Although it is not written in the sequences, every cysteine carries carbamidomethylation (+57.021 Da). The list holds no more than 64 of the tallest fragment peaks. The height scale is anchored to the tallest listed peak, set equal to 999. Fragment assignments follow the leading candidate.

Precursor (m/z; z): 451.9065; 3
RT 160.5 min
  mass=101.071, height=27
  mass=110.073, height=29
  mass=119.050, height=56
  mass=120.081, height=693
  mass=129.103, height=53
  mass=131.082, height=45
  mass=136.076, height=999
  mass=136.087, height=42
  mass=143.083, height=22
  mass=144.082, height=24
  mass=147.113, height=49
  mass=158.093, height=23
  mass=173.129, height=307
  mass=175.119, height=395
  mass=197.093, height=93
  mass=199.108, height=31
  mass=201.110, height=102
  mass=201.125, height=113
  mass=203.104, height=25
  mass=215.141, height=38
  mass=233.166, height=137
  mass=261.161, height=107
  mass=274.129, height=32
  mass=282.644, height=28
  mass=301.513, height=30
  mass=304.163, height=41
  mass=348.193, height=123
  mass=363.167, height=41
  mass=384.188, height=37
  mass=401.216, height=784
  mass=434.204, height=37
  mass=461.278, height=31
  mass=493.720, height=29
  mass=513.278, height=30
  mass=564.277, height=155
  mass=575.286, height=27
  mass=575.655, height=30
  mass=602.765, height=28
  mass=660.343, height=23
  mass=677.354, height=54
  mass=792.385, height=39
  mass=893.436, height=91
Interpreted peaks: 175.119 [y(1) +R], 304.163 [y(2) +E], 401.216 [y(3) +P], 201.110 [y(3) 2+], 564.277 [y(4) +Y], 282.644 [y(4) 2+], 792.385 [y(6) +DL], 893.436 [y(7) +T], 201.125 [b(2) +SL], 348.193 [b(3) +F], 461.278 [b(4) +L], 677.354 [b(6) +TD], 158.093 [y(1)-NH3], 384.188 [y(3)-NH3], 274.129 [y(4)-NH3 2+], 660.343 [y(5)-NH3], 173.129 [a(2)], 215.141 [int. LT], 233.166 [int. LF-CO], 261.161 [int. LF], 120.081 [imm. F], 136.076 [imm. Y]
ID: SLFLTDLYPER
Probability correct: 99%
PTMs: none; Elemental formula: C63H96N14O19; Theoretical neutral mass: 1352.6976 Da; Mass error: +0.0 ppm; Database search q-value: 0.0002; Termini: one end was not made by the enzyme; Order taken from the database: S1-L2

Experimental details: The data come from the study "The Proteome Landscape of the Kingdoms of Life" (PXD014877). Experimental condition: organism: Gallus gallus; fraction: high-pH fraction 7. Protein digestion was performed with trypsin. The spectra come from Q Exactive, and fragmentation was by HCD.